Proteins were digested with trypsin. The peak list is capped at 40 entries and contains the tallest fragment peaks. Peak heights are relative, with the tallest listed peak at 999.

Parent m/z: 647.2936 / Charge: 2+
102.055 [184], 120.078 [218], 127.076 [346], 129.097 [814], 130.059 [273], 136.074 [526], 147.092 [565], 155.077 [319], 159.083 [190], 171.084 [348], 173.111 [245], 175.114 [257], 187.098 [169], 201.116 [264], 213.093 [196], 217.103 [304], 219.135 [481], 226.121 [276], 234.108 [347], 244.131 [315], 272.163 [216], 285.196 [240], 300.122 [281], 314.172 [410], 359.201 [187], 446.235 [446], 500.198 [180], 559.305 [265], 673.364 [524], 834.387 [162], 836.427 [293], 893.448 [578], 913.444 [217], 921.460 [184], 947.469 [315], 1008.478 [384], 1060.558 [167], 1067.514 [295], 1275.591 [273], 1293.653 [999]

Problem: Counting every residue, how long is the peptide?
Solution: 12 residues in total.

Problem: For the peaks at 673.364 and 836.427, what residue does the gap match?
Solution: gap=163.063; residue=tyrosine (Y); residue mass=163.063

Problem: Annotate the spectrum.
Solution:
359.201  y(3) +SPR
446.235  y(4) +S
673.364  y(6) +NL
836.427  y(7) +Y
893.448  y(8) +G
1008.478  y(9) +D
136.074  Imm-Y

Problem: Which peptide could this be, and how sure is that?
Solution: GNNDGYNLSSPR, 0.99

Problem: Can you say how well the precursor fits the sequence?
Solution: m/z calculated: 647.2945. Resulting error: -1.5 ppm.